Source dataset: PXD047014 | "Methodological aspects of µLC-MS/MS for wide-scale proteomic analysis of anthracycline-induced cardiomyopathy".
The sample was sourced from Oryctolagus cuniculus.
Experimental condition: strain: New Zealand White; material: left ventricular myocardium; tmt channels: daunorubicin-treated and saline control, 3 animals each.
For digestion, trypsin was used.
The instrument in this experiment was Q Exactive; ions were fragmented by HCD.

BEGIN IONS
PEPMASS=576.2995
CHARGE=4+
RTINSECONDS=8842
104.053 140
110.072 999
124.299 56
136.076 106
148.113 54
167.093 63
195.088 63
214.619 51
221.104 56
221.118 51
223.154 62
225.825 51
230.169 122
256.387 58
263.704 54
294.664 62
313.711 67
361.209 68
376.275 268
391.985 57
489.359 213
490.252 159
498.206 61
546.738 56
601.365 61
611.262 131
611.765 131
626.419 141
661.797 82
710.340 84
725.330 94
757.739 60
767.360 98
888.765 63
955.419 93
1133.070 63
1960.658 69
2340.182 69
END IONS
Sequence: [+229.1629]-MEYGGMGHEVQVEHIK[+229.1629] (0.99)
Theoretical neutral mass: 2301.1652 Da | Bond coverage: 10 of 15 | Protein match: Carboxymethylenebutenolidase homolog (CMBL, G1SQA1) | Protein's organism: Oryctolagus cuniculus | Neutral mass: 2301.169 Da | Order taken from the database: Y3-G4, M6-G7, V10-E13
Ion assignments:
104.053: imm(M)
110.072: imm(H)
136.076: imm(Y)
167.093: int(GH-CO)
195.088: int(GH)
230.169: cleaved tag
313.711: y3++
361.209: b1
376.275: y1
489.359: y2
490.252: b2
546.738: b8++
611.262: b9++
611.765: b9++ M+1
626.419: y3
710.340: b4
767.360: b5
955.419: b7